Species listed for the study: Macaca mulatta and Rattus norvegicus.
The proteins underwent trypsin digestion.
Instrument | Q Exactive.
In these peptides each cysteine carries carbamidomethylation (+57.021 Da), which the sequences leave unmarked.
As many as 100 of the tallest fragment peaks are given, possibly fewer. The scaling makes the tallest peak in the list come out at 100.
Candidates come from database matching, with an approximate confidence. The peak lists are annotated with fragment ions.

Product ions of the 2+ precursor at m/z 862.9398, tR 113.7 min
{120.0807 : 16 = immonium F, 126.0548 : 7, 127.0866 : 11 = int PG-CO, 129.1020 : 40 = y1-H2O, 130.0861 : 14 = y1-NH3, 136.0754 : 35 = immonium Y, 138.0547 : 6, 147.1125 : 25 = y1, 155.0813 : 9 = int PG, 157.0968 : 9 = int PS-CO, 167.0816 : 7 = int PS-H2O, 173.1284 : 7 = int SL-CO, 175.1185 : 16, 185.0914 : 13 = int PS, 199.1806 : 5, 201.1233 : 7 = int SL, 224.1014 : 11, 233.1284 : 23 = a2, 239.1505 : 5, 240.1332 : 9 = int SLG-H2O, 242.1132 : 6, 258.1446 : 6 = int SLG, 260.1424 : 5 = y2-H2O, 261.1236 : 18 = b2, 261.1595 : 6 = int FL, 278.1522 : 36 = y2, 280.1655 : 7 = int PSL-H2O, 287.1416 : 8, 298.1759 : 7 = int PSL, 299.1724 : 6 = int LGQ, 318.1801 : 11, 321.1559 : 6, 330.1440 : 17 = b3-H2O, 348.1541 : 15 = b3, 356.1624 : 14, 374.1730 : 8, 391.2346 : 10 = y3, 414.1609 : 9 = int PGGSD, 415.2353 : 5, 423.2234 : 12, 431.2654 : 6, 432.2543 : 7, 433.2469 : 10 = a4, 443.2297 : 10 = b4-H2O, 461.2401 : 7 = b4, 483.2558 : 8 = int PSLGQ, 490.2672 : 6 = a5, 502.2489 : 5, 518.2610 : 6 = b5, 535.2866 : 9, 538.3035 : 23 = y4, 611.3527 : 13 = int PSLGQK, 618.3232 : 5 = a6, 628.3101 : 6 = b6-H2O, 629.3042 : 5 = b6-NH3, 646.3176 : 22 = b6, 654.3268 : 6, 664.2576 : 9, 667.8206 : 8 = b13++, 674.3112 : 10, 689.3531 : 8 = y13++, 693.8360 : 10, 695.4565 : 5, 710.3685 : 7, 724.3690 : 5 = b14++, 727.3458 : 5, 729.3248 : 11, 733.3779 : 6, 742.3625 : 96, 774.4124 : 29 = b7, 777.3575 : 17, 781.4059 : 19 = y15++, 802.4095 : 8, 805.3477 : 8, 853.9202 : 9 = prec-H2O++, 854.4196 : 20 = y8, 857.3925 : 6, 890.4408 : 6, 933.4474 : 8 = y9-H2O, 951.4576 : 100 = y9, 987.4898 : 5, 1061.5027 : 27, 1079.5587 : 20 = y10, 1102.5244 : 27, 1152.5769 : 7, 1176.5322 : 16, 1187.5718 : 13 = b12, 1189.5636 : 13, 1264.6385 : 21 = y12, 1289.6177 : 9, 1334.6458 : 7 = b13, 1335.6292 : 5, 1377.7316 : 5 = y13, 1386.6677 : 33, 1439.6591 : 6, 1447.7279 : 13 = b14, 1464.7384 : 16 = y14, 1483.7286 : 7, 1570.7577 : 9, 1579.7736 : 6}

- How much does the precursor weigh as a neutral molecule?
  1723.865 Da, calculated as (m/z − 1.00728) × 2.

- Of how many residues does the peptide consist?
  Residues: 16.

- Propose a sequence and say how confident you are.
  YPSLGQKPGGSDFLMK
Certainty: 99%
Competing matches: none in contention

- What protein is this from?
  Alpha-endosulfine (Ensa, P60841, Rattus norvegicus), residues 41 to 56 (other genes whose proteins hold it: 1).

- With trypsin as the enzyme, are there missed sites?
  No, none.

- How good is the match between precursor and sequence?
  Calculated m/z 862.9374 implies an error of +2.7 ppm.

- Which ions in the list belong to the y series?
  y1, y2, y3, y4, y8, y9, y10, y12, y13, y14 and y15.